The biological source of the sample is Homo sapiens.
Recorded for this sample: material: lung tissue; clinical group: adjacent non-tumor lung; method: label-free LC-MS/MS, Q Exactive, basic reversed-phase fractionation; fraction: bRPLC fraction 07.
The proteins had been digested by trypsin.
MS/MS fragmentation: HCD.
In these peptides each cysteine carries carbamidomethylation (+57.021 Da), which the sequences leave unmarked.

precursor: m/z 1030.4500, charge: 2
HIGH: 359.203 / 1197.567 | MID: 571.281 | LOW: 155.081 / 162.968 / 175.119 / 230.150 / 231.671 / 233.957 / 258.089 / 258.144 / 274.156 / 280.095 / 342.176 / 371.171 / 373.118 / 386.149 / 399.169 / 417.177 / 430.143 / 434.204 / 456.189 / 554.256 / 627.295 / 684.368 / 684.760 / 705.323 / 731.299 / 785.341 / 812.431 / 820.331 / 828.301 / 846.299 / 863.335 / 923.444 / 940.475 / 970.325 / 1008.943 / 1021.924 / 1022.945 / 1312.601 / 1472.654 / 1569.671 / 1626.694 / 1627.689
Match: [+43.0058]-KFDGPCDPCQGALPDPSR (confidence 0.99)
Chemical formula: C85H130N26O30S2
Bonds covered: 10 of 17
Source protein: Agrin (AGRN, O00468)
Location: 312-329
Species: Homo sapiens
Assignments: GP internal 155.08, y1 175.12, PC internal 258.09, y3-NH3 342.18, y3 359.20, PCD internal 373.12, PCQ internal 386.15, b3-NH3 417.18, b3 434.20, y5-NH3 554.26, y5 571.28, PCQGAL internal 627.30, y6 684.37, y14^2+ 785.34, y8 812.43, b7-NH3 846.30, b7 863.34, y9-NH3 923.44, y9 940.48, p-NH3^2+ 1021.92, y11 1197.57, y12 1312.60, y14 1569.67, y15 1626.69, y15 isotope 1627.69